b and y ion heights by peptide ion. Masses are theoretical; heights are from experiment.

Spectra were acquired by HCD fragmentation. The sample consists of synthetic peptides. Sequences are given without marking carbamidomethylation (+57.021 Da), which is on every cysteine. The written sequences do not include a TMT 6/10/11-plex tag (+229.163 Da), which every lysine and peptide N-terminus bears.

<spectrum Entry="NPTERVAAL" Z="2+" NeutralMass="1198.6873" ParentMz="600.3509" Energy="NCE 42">
<mz>132.102 203.139 274.176 344.213 373.245 414.232 428.748 441.266 463.766 499.285 529.346 534.804 542.314 658.388 671.356 759.436 856.489 997.563</mz>
<intensity>15 17 2 100 1 43 2 13 6 13 25 6 36 6 24 5 62 2</intensity>
<ann>"y1" "y2" "y3" "b1" "y4" "b5++" "y8++" "b2" "b6++" "b7++" "y5" "b8++" "b3" "y6" "b4" "y7" "y8" "b7"</ann>
</spectrum>

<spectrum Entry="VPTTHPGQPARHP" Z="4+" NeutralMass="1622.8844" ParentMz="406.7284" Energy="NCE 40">
<mz>116.071 193.112 253.130 289.164 329.239 381.704 383.226 409.231 426.291 460.264 480.268 524.293 527.339 577.320 608.338 628.387 648.334 705.379 762.401 765.446 859.453</mz>
<intensity>39 3 4 3 100 3 6 5 4 4 19 3 17 26 6 22 3 2 14 6 4</intensity>
<ann>"y1" "y5+++" "y2" "y5++" "b1" "y7++" "b5++" "y3" "b2" "b7++" "y4" "b8++" "b3" "y5" "b10++" "b4" "y12++" "y6" "y7" "b5" "y8"</ann>
</spectrum>

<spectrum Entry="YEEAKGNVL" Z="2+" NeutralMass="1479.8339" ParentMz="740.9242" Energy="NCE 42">
<mz>231.170 393.234 522.276 540.310 568.821 625.843 651.319 675.377 722.356 759.493 830.530 959.572 1088.615</mz>
<intensity>15 50 64 26 20 100 96 12 49 23 30 15 18</intensity>
<ann>"y2" "b1" "b2" "b5++" "b6++" "b7++" "b3" "b8++" "b4" "y5" "y6" "y7" "y8"</ann>
</spectrum>

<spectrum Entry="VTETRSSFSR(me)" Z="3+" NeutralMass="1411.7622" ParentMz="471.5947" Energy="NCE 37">
<mz>189.135 276.167 329.239 377.204 408.742 423.235 427.728 430.286 452.258 492.249 495.775 510.267 542.773 559.329 569.309 597.299 612.825 660.377</mz>
<intensity>38 6 13 2 7 10 100 19 2 2 5 14 12 47 5 35 8 4</intensity>
<ann>"y1" "y2" "b1" "y6++" "b5++" "y3" "y7++" "b2" "b6++" "y8++" "b7++" "y4" "y9++" "b3" "b8++" "y5" "b9++" "b4"</ann>
</spectrum>

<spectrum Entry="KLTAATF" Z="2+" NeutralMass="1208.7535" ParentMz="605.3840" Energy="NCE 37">
<mz>166.086 267.134 338.171 436.802 472.321 522.845 587.428 700.512 801.560 872.597 943.634 1044.682</mz>
<intensity>14 19 2 85 100 56 11 4 6 11 11 2</intensity>
<ann>"y1" "y2" "y3" "b4++" "b5++" "b6++" "b1" "b2" "b3" "b4" "b5" "b6"</ann>
</spectrum>

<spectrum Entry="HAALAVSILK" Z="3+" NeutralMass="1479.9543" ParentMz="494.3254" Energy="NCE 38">
<mz>219.637 245.184 255.155 311.697 347.216 367.229 376.276 396.750 438.266 440.266 489.360 509.303 602.444 622.387 689.476 693.424 788.544 792.493 859.581 879.525</mz>
<intensity>8 2 33 71 47 11 72 4 17 6 100 60 17 36 34 40 3 5 1 3</intensity>
<ann>"b2++" "y2++" "b3++" "b4++" "b5++" "b1" "y1" "b6++" "b2" "b7++" "y2" "b3" "y3" "b4" "y4" "b5" "y5" "b6" "y6" "b7"</ann>
</spectrum>

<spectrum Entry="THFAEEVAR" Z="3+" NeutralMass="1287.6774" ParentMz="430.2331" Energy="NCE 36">
<mz>175.119 234.642 246.156 308.176 331.218 343.695 345.224 408.216 468.277 472.737 474.267 479.741 603.310 615.345 674.347 686.382 821.415</mz>
<intensity>18 21 7 18 25 10 16 5 100 4 24 1 38 4 44 2 7</intensity>
<ann>"y1" "b2++" "y2" "b3++" "b1" "b4++" "y3" "b5++" "b2" "b6++" "y4" "y8++" "y5" "b3" "y6" "b4" "y7"</ann>
</spectrum>

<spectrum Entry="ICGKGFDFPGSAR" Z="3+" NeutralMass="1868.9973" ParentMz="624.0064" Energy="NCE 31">
<mz>175.119 246.156 343.254 390.210 459.286 487.262 487.797 503.285 561.331 618.844 634.331 655.856 684.367 692.378 740.905 749.358 764.382 769.416 812.932 848.450 896.426 953.448</mz>
<intensity>15 1 9 1 4 6 2 2 4 100 56 1 6 24 1 2 23 6 11 13 1 3</intensity>
<ann>"y1" "y2" "b1" "y4" "b4++" "y5" "b5++" "b2" "b6++" "b7++" "y6" "y10++" "y11++" "b8++" "b9++" "y7" "y12++" "b10++" "b11++" "b12++" "y8" "y9"</ann>
</spectrum>

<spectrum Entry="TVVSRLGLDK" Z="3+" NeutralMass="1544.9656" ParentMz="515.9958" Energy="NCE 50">
<mz>331.218 376.276 386.748 387.750 430.286 443.290 465.800 471.800 491.303 509.316 528.342 529.355 558.851 585.856 604.387 616.387 661.408 774.492</mz>
<intensity>81 94 8 1 100 3 1 3 35 2 4 47 3 7 8 15 23 9</intensity>
<ann>"b1" "y1" "b5++" "y5++" "b2" "b6++" "y6++" "b7++" "y2" "y7++" "b8++" "b3" "y8++" "b9++" "y3" "b4" "y4" "y5"</ann>
</spectrum>

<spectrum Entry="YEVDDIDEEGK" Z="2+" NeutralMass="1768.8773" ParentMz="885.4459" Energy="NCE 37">
<mz>376.276 393.234 433.297 522.276 562.340 621.345 691.382 736.371 806.409 851.398 919.493 964.482 1034.520 1079.509 1149.547 1208.552 1248.616 1337.595 1377.658 1394.616</mz>
<intensity>24 45 61 87 29 19 55 54 28 100 32 13 25 46 17 16 11 12 10 4</intensity>
<ann>"y1" "b1" "y2" "b2" "y3" "b3" "y4" "b4" "y5" "b5" "y6" "b6" "y7" "b7" "y8" "b8" "y9" "b9" "y10" "b10"</ann>
</spectrum>

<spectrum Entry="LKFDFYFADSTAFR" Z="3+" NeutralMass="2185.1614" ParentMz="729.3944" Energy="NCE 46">
<mz>175.119 322.187 343.254 350.760 393.224 424.294 481.807 494.272 555.342 581.304 636.873 696.331 700.512 710.407 745.926 767.368 803.440 914.437 962.608 1077.500 1109.676 1224.568</mz>
<intensity>54 8 20 9 7 4 100 4 19 45 14 3 2 4 1 5 4 4 5 2 2 4</intensity>
<ann>"y1" "y2" "b1" "b2++" "y3" "b3++" "b4++" "y4" "b5++" "y5" "b6++" "y6" "b2" "b7++" "b8++" "y7" "b9++" "y8" "b4" "y9" "b5" "y10"</ann>
</spectrum>

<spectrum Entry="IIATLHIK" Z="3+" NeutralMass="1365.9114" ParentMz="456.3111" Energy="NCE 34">
<mz>313.713 343.254 370.255 376.276 420.779 439.787 489.360 496.329 512.839 527.375 626.419 628.423 739.503 741.507 878.566</mz>
<intensity>55 14 4 89 1 18 100 2 2 26 24 56 2 35 1</intensity>
<ann>"y3++" "b1" "y4++" "y1" "y5++" "b6++" "y2" "b7++" "y7++" "b3" "y3" "b4" "y4" "b5" "b6"</ann>
</spectrum>